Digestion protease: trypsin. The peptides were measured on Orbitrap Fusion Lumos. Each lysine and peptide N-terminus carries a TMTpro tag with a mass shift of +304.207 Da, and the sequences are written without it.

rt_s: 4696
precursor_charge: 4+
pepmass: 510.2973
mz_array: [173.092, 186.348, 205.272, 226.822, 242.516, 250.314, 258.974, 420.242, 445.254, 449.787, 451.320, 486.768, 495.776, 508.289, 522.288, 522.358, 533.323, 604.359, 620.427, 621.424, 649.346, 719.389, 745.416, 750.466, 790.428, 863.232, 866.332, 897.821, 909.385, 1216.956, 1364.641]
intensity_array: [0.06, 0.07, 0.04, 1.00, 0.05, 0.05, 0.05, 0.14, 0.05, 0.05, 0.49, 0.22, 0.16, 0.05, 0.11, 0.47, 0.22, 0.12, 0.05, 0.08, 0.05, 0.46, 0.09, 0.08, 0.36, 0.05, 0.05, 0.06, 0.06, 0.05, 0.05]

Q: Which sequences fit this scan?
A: DIADAVTAAGVEVAK
Certainty: secure

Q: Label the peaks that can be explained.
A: 173.09 int. TA, 420.24 b(1), 451.32 y(1), 522.36 y(2), 533.32 b(2), 604.36 b(3), 621.42 y(3), 719.39 b(4), 750.47 y(4), 790.43 b(5)

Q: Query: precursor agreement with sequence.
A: We calculate m/z 510.2974, so the error is -0.1 ppm.

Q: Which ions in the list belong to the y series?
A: y1, y2, y3 and y4.